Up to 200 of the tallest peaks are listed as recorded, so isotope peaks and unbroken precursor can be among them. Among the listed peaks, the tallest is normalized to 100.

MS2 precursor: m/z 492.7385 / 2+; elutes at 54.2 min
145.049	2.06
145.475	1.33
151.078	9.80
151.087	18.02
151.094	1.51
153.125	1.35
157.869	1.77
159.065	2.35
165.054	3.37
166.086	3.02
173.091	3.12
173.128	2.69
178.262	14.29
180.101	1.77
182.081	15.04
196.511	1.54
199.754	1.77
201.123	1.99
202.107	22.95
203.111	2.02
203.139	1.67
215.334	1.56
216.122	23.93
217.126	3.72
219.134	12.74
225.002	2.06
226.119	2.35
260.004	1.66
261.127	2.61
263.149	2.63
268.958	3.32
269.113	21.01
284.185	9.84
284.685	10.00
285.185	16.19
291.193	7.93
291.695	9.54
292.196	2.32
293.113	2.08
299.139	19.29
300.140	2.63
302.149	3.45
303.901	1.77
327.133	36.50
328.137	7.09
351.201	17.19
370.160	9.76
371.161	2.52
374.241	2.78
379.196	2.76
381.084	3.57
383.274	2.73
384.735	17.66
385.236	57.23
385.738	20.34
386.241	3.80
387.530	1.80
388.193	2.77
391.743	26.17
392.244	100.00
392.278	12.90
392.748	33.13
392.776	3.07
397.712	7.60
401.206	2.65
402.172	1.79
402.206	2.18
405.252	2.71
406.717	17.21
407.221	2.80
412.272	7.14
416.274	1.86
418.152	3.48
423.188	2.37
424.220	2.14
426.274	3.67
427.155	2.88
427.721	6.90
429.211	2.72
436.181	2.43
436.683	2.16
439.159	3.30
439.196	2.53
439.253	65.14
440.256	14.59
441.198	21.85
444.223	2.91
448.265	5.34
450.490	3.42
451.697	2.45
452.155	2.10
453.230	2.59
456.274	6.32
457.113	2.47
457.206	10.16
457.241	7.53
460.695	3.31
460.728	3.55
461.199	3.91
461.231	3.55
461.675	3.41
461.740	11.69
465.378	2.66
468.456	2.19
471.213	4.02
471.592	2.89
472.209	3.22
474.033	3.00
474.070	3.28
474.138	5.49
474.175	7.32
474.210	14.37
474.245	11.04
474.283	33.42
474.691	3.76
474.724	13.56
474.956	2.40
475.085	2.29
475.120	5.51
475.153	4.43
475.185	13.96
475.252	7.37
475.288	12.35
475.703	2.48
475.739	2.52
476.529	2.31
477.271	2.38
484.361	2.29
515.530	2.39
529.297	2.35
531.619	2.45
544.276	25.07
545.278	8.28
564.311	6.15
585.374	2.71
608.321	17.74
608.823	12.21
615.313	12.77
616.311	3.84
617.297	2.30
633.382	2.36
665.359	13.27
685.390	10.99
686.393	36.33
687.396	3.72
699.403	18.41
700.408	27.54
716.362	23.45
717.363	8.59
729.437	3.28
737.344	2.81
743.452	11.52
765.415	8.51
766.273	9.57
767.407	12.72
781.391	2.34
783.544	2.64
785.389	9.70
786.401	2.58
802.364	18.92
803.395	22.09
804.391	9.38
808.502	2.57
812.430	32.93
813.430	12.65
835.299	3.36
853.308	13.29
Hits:
* YPSPVATSY	highly likely, 90%
Mods: none; Formula: C46H65N9O15; Monoisotopic mass: 983.4600 Da; Explained intensity: 13%; Source protein: Early growth response protein 1 (EGR1, P18146); Position in protein: 442-450; Organism: Homo sapiens; Observed mass: 983.462 Da; Order not fixed by the main ion series: Y1-P2, S3-V5
Ion assignments:
m/z 182.081: y(1)
m/z 261.127: b(2)
m/z 269.113: y(2)
m/z 370.160: y(3)
m/z 371.161: y(3) M+1
m/z 423.188: y(4)-H2O
m/z 441.198: y(4)
m/z 544.276: b(5)
m/z 545.278: b(5) M+1
m/z 615.313: b(6)
m/z 616.311: b(6) M+1
m/z 716.362: b(7)
m/z 717.363: b(7) M+1
m/z 785.389: b(8)-H2O
m/z 803.395: b(8)
m/z 804.391: b(8) M+1
Another precursor seems to contribute: ATFTNVFGK/2 at m/z 492.76, with b(2) 173.091, y(3) 351.201, y(5) 564.311, y(6) 665.359, b(7) 781.391, y(7) 812.430

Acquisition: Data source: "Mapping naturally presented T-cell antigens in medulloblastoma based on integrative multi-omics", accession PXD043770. Species sampled: Homo sapiens. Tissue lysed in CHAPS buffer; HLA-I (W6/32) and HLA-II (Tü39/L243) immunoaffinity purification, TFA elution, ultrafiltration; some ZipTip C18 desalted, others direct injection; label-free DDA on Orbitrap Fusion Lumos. Sample conditions: material: brain tumor tissue; clinical group: medulloblastoma; extract: HLA class I immunoprecipitation (W6/32). The samples were not digested with a protease. The measurements used Orbitrap Fusion Lumos as the mass spectrometer and CID for fragmentation.